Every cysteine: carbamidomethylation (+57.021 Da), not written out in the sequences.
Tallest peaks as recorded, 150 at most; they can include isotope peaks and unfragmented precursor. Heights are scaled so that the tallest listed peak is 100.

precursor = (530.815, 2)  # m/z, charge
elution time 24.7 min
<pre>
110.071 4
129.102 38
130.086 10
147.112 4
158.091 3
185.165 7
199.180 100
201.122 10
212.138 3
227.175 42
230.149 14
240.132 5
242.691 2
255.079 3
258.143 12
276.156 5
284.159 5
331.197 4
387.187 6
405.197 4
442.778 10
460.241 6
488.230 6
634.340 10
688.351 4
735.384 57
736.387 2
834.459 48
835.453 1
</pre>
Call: LLVTTKEEK [0.99]
Mods: none
Share of listed intensity explained: 90%
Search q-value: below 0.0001
Protein match: Outer membrane protein beta-barrel domain-containing protein (HMPREF9195_01351, A0AA87NQJ1)
Order not shown by the fragments: T5-K6
Ion assignments: 147.112 = y1 +K, 276.156 = y2 +E, 405.197 = y3 +E, 634.340 = y5 +TK, 735.384 = y6 +T, 834.459 = y7 +V, 227.175 = b2 +LL, 129.102 = y1-18, 130.086 = y1-17, 258.143 = y2-18, 387.187 = y3-18, 199.180 = a2, 201.122 = int(VT), 212.138 = int(TK-18), 230.149 = int(TK), 331.197 = int(TTK), 460.241 = int(TTKE), 488.230 = int(TKEE), 736.387 = y6 iso1

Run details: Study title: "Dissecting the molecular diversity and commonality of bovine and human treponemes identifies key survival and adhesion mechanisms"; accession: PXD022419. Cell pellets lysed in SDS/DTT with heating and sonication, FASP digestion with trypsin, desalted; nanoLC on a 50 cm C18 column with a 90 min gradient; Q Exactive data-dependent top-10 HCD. Sample details: material: cell pellet. For digestion, trypsin was used. Analysis was carried out on Q Exactive.